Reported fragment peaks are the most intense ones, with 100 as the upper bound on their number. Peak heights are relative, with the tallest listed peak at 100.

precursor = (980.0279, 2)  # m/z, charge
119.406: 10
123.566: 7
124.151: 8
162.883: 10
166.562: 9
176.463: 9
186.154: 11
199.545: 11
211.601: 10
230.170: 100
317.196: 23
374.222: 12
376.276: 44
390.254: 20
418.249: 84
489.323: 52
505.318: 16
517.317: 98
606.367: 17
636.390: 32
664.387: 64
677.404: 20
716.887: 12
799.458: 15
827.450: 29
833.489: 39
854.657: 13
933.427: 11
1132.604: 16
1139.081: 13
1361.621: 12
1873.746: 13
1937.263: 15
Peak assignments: 376.276: y1 +K(+229.16), 505.318: y2 +E, 606.367: y3 +T, 677.404: y4 +A, 833.489: y6 +GV, 1132.604: y9 +PSD, 418.249: b2 +(+229.16)-ST, 517.317: b3 +V, 664.387: b4 +F, 827.450: b5 +Y, 390.254: a2, 489.323: a3, 636.390: a4, 799.458: a5, 230.170: intact tag
Proposed sequence: (+229.16)-STVFYPSDGVATEK(+229.16), probability 0.99
PTMs: a TMT 6/10/11-plex tag on the N-terminus and a TMT 6/10/11-plex tag on K14
Elemental formula: C83[13C]8H141N17[15N]2O28
Mass error: +0.5 ppm
Share of listed intensity explained: 76%
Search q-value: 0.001
From protein: Transketolase (TKT, P29401)
Precursor neutral mass: 1958.041 Da

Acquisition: The sample analysed here came from Homo sapiens. Experimental condition: material: secretome (cell culture supernatant). The protein sample was treated with trypsin for digestion. The instrument used was Q Exactive.